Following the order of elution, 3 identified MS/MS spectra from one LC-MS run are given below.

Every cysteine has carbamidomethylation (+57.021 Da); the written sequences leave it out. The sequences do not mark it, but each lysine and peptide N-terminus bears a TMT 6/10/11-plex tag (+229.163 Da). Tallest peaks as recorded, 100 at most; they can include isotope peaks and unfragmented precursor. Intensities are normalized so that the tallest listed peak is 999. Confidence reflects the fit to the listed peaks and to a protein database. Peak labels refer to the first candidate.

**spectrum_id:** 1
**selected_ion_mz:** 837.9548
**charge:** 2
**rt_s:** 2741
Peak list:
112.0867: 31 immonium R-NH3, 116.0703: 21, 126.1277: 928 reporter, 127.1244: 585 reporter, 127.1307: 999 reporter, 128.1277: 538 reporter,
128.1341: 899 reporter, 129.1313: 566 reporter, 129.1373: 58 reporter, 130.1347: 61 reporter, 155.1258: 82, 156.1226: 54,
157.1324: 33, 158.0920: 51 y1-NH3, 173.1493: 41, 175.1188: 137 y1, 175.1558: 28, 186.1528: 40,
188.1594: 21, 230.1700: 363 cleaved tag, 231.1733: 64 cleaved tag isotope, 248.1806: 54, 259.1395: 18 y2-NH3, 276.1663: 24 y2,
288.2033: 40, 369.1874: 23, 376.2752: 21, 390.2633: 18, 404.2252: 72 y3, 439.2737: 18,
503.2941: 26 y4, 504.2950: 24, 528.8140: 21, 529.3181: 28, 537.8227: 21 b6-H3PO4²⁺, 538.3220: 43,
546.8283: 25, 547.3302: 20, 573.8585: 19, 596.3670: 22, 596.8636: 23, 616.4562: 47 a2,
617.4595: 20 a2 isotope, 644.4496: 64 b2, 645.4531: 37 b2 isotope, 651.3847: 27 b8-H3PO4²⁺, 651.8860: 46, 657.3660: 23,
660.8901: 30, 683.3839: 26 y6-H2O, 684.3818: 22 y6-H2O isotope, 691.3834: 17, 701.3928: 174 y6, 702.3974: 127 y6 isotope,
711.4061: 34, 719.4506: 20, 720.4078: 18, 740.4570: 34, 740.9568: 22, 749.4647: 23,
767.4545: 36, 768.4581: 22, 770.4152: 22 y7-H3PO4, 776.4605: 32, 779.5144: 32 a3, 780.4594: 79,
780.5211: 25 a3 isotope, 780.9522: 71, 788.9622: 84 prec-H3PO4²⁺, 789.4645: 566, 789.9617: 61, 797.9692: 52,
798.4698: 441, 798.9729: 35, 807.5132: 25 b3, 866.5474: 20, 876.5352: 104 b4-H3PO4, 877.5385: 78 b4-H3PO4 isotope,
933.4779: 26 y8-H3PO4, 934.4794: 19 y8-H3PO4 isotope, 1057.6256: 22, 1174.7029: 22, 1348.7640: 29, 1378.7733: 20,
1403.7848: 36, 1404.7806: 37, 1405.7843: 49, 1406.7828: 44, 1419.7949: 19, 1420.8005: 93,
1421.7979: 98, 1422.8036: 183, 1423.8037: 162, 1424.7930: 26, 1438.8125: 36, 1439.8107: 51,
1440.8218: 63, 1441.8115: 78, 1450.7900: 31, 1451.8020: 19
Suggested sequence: GKYS(ph)PTVQTR
Assignment confidence: near certain
Elemental formula: C65[13C]8H122N17[15N]2O23P | Monoisotopic mass: 1673.8908 Da | Bonds covered: 7 of 9 | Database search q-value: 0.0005 | From protein: Periplakin (PPL, O60437)

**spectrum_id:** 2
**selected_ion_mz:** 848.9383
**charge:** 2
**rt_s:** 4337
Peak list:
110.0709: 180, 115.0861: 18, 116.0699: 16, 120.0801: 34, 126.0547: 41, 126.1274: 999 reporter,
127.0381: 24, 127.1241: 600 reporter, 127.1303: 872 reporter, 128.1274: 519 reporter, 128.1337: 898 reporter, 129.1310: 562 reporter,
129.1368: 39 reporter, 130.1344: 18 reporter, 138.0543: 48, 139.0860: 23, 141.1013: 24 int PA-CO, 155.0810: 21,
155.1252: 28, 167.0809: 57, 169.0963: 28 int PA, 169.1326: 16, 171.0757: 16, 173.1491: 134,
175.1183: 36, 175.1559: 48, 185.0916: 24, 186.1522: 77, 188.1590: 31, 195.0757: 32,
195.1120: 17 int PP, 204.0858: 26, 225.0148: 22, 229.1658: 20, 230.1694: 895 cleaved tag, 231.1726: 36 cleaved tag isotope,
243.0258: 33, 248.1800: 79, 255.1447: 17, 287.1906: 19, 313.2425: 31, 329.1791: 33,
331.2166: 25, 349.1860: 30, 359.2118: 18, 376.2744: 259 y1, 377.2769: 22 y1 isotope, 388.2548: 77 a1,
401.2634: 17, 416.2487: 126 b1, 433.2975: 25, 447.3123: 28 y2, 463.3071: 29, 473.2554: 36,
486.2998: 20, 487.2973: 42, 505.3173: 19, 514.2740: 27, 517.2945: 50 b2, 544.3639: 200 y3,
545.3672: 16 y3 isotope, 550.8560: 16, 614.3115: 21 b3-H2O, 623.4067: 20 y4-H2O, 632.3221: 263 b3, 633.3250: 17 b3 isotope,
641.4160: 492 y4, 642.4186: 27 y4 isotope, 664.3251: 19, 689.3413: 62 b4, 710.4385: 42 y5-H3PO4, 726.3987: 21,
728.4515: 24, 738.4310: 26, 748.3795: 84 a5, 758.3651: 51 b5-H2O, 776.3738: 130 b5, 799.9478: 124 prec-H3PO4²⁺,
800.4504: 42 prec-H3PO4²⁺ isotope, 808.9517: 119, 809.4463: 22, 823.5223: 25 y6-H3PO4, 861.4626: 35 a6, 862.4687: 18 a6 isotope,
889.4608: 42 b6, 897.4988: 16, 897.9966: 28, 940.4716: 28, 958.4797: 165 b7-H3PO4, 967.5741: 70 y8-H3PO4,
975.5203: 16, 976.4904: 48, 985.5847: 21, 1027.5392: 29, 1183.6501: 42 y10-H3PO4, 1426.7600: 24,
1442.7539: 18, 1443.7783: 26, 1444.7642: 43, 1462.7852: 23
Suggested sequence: WTDGSLS(ph)PPAK
Assignment confidence: near certain
Elemental formula: C68[13C]8H120N15[15N]2O24P | Monoisotopic mass: 1695.8639 Da | Bonds covered: 10 of 10 | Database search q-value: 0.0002 | From protein: Rho guanine nucleotide exchange factor 11 (ARHGEF11, O15085)

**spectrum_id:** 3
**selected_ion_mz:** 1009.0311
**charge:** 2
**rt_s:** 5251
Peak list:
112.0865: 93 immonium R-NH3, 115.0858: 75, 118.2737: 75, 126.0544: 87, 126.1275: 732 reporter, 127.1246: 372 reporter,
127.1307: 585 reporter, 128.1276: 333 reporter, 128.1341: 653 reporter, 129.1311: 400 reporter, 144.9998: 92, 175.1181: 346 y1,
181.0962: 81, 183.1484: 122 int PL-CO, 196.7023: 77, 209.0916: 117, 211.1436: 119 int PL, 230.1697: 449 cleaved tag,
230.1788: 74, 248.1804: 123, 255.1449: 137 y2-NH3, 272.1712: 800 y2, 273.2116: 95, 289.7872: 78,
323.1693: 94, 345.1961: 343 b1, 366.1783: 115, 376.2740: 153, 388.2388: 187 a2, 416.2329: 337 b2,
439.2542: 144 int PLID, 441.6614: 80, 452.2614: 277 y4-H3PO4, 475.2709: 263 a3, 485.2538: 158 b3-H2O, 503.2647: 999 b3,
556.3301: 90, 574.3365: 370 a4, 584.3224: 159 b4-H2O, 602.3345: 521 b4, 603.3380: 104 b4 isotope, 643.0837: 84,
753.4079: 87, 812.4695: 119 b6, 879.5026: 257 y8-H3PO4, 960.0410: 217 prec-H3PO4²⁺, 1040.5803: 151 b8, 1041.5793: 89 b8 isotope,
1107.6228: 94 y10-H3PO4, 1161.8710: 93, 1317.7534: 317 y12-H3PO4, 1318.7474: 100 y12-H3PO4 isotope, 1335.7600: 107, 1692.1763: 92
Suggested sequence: DASVPLIDVTNLPT(ph)PR
Assignment confidence: near certain
Elemental formula: C83[13C]4H147N21[15N]O30P | Monoisotopic mass: 2016.0496 Da | Bonds covered: 8 of 15 | From protein: Exocyst complex component 4 (EXOC4, Q96A65)

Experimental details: The sample derives from Homo sapiens. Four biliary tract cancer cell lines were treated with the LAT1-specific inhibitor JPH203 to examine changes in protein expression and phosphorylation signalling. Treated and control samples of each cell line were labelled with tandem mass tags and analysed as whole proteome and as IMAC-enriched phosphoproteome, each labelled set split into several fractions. Conditions of this sample: strain: HuCCT1; material: biliary tract cancer cells; extract: IMAC phosphopeptide enrichment. Digest: trypsin. Tandem mass spectra were obtained on Q Exactive.